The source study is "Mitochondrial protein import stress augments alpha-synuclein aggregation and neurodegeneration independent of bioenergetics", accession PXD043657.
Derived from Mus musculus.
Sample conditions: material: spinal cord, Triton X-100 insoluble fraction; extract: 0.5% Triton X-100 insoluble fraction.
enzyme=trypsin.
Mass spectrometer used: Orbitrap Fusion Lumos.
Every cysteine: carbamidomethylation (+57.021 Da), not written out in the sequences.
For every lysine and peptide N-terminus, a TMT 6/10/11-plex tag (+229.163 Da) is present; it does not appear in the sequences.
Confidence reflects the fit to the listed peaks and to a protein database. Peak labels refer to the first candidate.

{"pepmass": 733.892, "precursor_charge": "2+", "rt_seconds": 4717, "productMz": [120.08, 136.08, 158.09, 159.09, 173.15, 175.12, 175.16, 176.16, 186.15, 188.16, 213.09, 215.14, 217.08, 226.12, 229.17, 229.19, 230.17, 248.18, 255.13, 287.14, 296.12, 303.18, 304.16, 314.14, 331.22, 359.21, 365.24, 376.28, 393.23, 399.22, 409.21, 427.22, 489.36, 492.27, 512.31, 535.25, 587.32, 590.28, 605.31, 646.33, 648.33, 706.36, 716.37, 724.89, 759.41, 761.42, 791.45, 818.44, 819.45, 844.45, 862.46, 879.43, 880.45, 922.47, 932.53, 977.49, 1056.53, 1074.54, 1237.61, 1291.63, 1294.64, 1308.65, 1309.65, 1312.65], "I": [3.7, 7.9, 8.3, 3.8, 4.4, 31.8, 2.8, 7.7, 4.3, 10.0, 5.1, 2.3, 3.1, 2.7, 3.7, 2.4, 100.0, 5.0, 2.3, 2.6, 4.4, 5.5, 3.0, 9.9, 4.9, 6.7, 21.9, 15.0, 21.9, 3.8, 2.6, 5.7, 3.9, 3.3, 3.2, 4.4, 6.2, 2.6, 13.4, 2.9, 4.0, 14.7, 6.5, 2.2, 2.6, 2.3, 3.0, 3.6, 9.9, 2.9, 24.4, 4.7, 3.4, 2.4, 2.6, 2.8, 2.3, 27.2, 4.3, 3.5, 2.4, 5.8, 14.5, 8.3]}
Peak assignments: 175.12 is y1 +R | 304.16 is y2 +E | 535.25 is y5 +GSS | 648.33 is y6 +L | 761.42 is y7 +L | 862.46 is y8 +T | 977.49 is y9 +D | 1074.54 is y10 +P | 393.23 is b1 +Y | 605.31 is b3 +PD | 706.36 is b4 +T | 819.45 is b5 +L | 932.53 is b6 +L | 158.09 is y1-NH3 | 287.14 is y2-NH3 | 844.45 is y8-H2O | 1056.53 is y10-H2O | 365.24 is a1 | 791.45 is a5 | 724.89 is parent-H2O++ | 213.09 is int. PD | 215.14 is int. TL | 217.08 is int. DT | 296.12 is int. PDT-H2O | 314.14 is int. PDT | 427.22 is int. PDTL | 136.08 is Y immonium | 230.17 is cleaved tag
Leading candidate: YPDTLLGSSER
Probability: 99%
Not ruled out: n/a
Modified residues: only the fixed ones; Calculated mass: 1465.7616 Da; Bonds covered: 8 of 10; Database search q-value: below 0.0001